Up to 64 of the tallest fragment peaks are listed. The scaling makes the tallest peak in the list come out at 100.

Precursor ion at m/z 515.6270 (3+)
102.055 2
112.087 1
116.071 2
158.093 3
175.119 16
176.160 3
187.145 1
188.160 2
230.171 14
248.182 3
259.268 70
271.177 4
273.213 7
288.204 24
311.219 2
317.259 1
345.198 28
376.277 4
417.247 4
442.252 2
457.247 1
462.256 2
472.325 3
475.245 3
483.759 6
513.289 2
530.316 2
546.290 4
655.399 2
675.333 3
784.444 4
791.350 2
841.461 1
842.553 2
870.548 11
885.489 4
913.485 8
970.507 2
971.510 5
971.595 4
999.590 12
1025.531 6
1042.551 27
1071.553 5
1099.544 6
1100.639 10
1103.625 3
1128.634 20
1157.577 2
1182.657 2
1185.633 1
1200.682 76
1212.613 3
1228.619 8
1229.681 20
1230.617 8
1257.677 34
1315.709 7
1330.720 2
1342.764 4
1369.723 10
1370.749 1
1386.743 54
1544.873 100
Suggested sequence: [TMT6plex]-DPAK[TMT6plex]EEELR
Conf.: 99%
Modifications: a TMT 6/10/11-plex tag on the N-terminus and a TMT 6/10/11-plex tag on K4; Elemental formula: C61[13C]8H115N15[15N]2O22; Monoisotopic mass: 1543.8612 Da; Precursor error: -1.3 ppm; Bond coverage: 8 of 8; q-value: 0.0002; Source protein: Methionine--tRNA ligase (metG, P37465); Species: Bacillus subtilis; Precursor neutral mass: 1543.859 Da; Residues the ladder does not order: none
Identified fragments: E immonium = 102.055 | R-17 immonium = 112.087 | y1-17 = 158.093 | y1 = 175.119 | tag ion = 230.171 | y2-17 = 271.177 | y2 = 288.204 | b1 = 345.198 | y3 = 417.247 | b2 = 442.252 | b3 = 513.289 | y4 = 546.290 | int PAK[TMT6plex]E = 655.399 | y5 = 675.333 | int PAK[TMT6plex]EE = 784.444 | a4 = 842.553 | b4 = 870.548 | int PAK[TMT6plex]EEE = 913.485 | a5 = 971.595 | b5 = 999.590 | a6 = 1100.639 | y7 = 1103.625 | b6 = 1128.634 | y8 = 1200.682 | a7 = 1229.681 | b7 = 1257.677 | a8 = 1342.764 | b8 = 1370.749 | parent = 1544.873

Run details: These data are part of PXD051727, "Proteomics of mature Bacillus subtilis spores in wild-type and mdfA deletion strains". The sample material stems from Bacillus subtilis PY79. Recorded for this sample: strain: PY79; material: mature spores; extract: high pH reversed-phase peptide fraction; fraction: 1. The proteins were cleaved with trypsin. Acquisition was done on Orbitrap Fusion.